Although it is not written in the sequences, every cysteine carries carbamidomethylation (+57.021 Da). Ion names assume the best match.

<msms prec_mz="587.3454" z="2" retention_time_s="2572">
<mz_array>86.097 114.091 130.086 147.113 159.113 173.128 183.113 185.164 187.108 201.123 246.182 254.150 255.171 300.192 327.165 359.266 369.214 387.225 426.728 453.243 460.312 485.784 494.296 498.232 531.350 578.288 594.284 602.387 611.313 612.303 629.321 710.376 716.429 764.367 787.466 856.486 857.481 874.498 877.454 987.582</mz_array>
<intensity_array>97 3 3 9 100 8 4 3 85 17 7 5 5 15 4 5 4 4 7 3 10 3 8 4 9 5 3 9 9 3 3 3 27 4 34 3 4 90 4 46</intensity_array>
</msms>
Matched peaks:
147.113 → y(1) +K
246.182 → y(2) +V
359.266 → y(3) +I
460.312 → y(4) +T
531.350 → y(5) +A
602.387 → y(6) +A
716.429 → y(7) +N
787.466 → y(8) +A
874.498 → y(9) +S
987.582 → y(10) +I
494.296 → y(10)++
187.108 → b(2) +SV
300.192 → b(3) +I
387.225 → b(4) +S
130.086 → y(1)-NH3
856.486 → y(9)-H2O
485.784 → y(10)-NH3++
369.214 → b(4)-H2O
159.113 → a(2)
173.128 → int. IS-CO
183.113 → int. IS-H2O
201.123 → int. IS
86.097 → immonium L/I
Best match: SVISANAATIVK (prob. 99%)
Formula: C51H92N14O17; Theoretical neutral mass: 1172.6765 Da; Cleavages seen: 10 of 11; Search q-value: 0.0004; Species: Synechocystis sp.; Measured neutral mass: 1172.676 Da; Specificity: one end was not made by the enzyme; Residues the ladder does not order: S1-V2

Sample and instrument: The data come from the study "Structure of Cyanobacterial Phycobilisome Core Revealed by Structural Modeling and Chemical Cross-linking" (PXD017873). The biological source of the sample is Synechocystis sp. PCC 6803 substr. GT-S. The study aims to model the structure of the cyanobacterial phycobilisome core and its coupling to the photosystems. Isolated phycobilisome core preparations were cross-linked with an isotope-coded cross-linker, and the cross-links were identified by mass spectrometry. The cross-link restraints were combined with homology modeling. Conditions of this sample: treatment: BS3 chemical cross-linking. Proteins were subjected to digestion with trypsin. Instrument: Q Exactive HF.